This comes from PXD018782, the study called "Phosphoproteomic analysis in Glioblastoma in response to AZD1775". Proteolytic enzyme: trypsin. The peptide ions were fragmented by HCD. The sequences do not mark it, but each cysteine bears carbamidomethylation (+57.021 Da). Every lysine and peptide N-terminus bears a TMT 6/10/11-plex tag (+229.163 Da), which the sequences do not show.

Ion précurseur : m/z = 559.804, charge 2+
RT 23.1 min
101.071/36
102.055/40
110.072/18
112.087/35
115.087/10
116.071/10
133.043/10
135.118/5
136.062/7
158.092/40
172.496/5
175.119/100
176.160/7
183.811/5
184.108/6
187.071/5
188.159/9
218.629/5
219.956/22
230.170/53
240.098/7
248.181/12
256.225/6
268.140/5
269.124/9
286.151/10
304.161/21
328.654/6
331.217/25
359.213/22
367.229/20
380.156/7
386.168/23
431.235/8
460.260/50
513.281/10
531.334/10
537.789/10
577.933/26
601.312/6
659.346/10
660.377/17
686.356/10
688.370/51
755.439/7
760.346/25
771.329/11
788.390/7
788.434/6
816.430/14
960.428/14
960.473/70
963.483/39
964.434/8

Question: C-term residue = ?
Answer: R = arginine.

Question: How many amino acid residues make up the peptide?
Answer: The peptide is 7 residues long.

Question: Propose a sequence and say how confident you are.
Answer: TEVEQQR (prob. 95%)

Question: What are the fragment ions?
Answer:
immonium Q 101.07
immonium E 102.06
immonium R-NH3 112.09
y1-NH3 158.09
y1 175.12
whole tag 230.17
y2-NH3 286.15
b1 331.22
int(EQQ) 386.17
y3 431.24
b2 460.26
a3 531.33
y5 659.35
a4 660.38
b4 688.37
y6 788.39
a5 788.43
b5 816.43

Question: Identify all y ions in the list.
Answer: y1, y3, y5 and y6.

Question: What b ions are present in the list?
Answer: b1, b2, b4 and b5.